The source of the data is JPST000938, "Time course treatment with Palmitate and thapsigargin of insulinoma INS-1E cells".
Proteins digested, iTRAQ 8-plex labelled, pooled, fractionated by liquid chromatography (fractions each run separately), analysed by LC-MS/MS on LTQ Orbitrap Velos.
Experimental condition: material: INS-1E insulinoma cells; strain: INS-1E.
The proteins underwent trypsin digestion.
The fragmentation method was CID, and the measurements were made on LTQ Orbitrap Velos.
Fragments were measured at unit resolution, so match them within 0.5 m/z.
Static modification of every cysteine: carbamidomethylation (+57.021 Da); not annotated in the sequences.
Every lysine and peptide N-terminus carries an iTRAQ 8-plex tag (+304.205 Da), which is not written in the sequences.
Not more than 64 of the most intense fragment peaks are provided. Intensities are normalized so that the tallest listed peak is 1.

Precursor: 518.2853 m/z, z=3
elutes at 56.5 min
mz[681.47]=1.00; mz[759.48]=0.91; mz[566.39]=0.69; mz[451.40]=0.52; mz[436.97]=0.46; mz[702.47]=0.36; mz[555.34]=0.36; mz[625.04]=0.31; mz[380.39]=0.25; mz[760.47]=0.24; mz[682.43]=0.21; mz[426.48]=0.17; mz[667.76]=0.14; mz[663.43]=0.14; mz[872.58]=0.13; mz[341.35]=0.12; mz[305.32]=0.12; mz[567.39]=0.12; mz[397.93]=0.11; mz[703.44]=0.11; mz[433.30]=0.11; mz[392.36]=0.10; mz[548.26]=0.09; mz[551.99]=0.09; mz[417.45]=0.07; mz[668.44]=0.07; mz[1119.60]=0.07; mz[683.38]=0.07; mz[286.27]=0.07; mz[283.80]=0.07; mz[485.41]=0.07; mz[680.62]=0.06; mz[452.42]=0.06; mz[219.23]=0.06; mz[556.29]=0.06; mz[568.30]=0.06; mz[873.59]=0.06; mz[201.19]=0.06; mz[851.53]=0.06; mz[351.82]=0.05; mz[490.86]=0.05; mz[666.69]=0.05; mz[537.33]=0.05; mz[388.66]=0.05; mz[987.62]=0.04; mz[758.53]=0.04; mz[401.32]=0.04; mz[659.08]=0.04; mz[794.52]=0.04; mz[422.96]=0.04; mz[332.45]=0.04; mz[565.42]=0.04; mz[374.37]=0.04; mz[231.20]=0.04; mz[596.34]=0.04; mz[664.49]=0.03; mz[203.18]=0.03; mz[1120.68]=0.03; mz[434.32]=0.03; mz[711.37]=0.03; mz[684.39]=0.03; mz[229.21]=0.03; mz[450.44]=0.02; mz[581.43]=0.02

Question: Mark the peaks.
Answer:
| m/z | ion |
|---|---|
| 451.40 | y1 +K |
| 566.39 | y2 +D |
| 283.80 | y2²⁺ |
| 681.47 | y3 +D |
| 341.35 | y3²⁺ |
| 794.52 | y4 +L |
| 397.93 | y4²⁺ |
| 851.53 | y5 +G |
| 426.48 | y5²⁺ |
| 581.43 | y7²⁺ +YF |
| 392.36 | b1 +S |
| 555.34 | b2 +Y |
| 702.47 | b3 +F |
| 759.48 | b4 +G |
| 380.39 | b4²⁺ |
| 872.58 | b5 +L |
| 436.97 | b5²⁺ |
| 987.62 | b6 +D |
| 551.99 | b7²⁺ +D |
| 433.30 | y1-H2O |
| 663.43 | y3-H2O |
| 537.33 | b2-H2O |
| 452.42 | y1 iso1 |
| 556.29 | b2 iso1 |
| 567.39 | y2 iso1 |
| 682.43 | y3 iso1 |
| 703.44 | b3 iso1 |
| 760.47 | b4 iso1 |
| 873.59 | b5 iso1 |

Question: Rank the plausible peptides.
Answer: SYFGLDDK [high]